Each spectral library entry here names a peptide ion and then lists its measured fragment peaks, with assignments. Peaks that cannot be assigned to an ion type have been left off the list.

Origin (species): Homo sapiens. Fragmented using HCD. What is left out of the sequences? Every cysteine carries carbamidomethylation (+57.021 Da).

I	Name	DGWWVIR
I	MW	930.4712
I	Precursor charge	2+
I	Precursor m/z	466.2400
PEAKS
[145.062,2%] a2
[158.093,2%] y1-NH3
[159.092,99%] Imm-W
[173.056,2%] b2
[175.120,17%] y1
[258.160,6%] internal WV-CO
[271.177,4%] y2-NH3
[286.156,6%] internal WV
[288.203,12%] y2
[341.125,2%] b3-H2O
[359.136,9%] b3
[370.247,2%] y3-NH3
[371.707,2%] y5-NH3++
[387.273,31%] y3
[556.326,2%] y4-NH3
[573.352,100%] y4
[759.433,7%] y5
Estimated confidence: 0.90

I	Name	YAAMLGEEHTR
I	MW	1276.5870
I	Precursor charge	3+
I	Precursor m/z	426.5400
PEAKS
[110.072,3%] Imm-H
[115.087,3%] internal AA-CO
[136.076,100%] Imm-Y
[143.082,2%] internal AA
[171.113,2%] internal LG
[175.090,17%] internal AM-CO
[175.119,12%] y1
[187.072,2%] internal GE
[203.085,13%] internal AM
[217.098,3%] b2-H2O
[217.137,13%] internal ML-CO
[235.108,23%] b2
[245.133,3%] internal ML
[259.141,2%] y2-NH3
[262.634,2%] y4-H2O++
[271.639,2%] y4++
[274.122,8%] internal AAM
[276.167,8%] y2
[306.145,5%] b3
[327.154,2%] y5-H2O++
[364.670,10%] y6++
[395.212,1%] y3-H2O
[412.207,3%] y7-H2O++
[413.225,13%] y3
[421.212,18%] y7++
[453.173,2%] internal GEEH
[486.731,7%] y8++
[522.253,5%] y9++
[542.269,18%] y4
[557.772,3%] y10++
[671.312,10%] y5
[710.325,6%] y6-H2O
[711.310,4%] y6-NH3
[728.333,77%] y6
[823.408,2%] y7-H2O
[824.386,3%] y7-NH3
[841.416,43%] y7
[972.458,5%] y8
Estimated confidence: 0.90

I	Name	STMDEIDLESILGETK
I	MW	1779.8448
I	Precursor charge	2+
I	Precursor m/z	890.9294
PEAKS
[129.102,17%] y1-H2O
[147.113,7%] y1
[161.093,7%] a2
[171.077,6%] b2-H2O
[171.113,8%] internal LG
[189.088,14%] b2
[230.149,7%] y2-H2O
[245.077,27%] internal DE
[247.074,11%] internal MD
[248.162,26%] y2
[302.115,8%] b3-H2O
[358.161,8%] internal DEI
[376.118,15%] internal MDE
[417.144,8%] b4-H2O
[434.225,72%] y4
[435.150,12%] b4
[546.183,12%] b5-H2O
[547.311,65%] y5
[564.197,32%] b5
[677.284,14%] b6
[747.425,42%] y7
[876.466,47%] y8
[989.556,29%] y9
[1104.573,100%] y10
[1217.669,35%] y11
[1461.735,27%] y13
Estimated confidence: 0.99